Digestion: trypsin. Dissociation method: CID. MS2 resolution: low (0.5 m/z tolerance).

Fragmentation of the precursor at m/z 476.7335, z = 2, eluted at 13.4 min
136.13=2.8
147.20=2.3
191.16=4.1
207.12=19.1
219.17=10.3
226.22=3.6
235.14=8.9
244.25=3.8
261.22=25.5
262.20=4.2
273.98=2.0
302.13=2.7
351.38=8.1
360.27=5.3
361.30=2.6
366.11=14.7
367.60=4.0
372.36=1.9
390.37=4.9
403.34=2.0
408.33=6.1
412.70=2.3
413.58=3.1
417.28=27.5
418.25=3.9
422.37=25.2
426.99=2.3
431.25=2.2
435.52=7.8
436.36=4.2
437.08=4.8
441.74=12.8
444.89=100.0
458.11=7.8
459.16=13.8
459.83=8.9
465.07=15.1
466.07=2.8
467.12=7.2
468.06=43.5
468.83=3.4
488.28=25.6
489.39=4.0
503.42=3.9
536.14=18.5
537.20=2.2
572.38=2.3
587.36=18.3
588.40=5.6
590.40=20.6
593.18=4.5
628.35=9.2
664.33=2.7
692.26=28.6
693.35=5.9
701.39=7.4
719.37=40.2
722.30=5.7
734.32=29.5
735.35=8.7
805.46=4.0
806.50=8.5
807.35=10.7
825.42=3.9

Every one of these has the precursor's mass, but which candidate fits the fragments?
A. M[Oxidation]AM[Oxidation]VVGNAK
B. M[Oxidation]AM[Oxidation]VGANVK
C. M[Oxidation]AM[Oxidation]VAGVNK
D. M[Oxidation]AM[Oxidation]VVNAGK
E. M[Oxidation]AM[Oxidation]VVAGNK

C fits best.

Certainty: 99%
Identified fragments: prec-H2O++ 468.06 | y_7 734.32 | b_7 692.26 | y_4 417.28 | y_5 488.28 | y_2 261.22 | b_5 536.14 | y_6 587.36 | b_4 465.07 | b_3 366.11 | b_2 219.17 | y_7 13C 735.35 | b_8 806.50 | b_7 13C 693.35 | y_6 13C 588.40 | y_3 360.27 | b_6 593.18 | a_2 191.16 | y_5 13C 489.39 | y_8 805.46 | y_4 13C 418.25 | b_4 13C 466.07 | a_7 664.33 | y_1 147.20 | b_5 13C 537.20